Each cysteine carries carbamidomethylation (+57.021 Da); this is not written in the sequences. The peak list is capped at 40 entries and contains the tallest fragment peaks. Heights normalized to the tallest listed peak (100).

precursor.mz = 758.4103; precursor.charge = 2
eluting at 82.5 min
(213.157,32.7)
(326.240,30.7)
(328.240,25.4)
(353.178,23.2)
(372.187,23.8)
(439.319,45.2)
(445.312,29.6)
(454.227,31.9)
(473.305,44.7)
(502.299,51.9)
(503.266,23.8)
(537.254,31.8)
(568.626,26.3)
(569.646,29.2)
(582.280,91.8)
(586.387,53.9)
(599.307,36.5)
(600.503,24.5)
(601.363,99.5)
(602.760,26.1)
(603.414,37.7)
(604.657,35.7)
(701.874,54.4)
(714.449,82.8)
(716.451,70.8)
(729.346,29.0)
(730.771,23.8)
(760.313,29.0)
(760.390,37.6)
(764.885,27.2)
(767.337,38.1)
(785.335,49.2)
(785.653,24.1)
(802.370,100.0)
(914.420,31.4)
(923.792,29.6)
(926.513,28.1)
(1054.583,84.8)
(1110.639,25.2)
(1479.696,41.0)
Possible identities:
1) VLLLFQPNELQAM, 0.99
Molecular formula: C70H114N16O19S | Calculated mass: 1514.8167 Da | Error: -7.0 ppm | Matched intensity: 39% | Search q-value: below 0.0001 | Precursor neutral mass: 1514.806 Da | Order taken from the database: V1-L2, P7-E9, L10-M13
Interpreted peaks: 802.37 = y7, 213.16 = b2, 326.24 = b3, 439.32 = b4, 586.39 = b5, 714.45 = b6, 1054.58 = b9, 785.34 = y7-17, 454.23 = int PNEL, 502.30 = int LLFQ, 582.28 = int PNELQ

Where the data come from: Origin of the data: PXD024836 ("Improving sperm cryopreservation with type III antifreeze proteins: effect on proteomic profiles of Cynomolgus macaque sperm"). Sample conditions: organism: Macaca fascicularis; material: sperm. The protein sample was treated with trypsin for digestion. The experiment used timsTOF Pro as its mass spectrometer.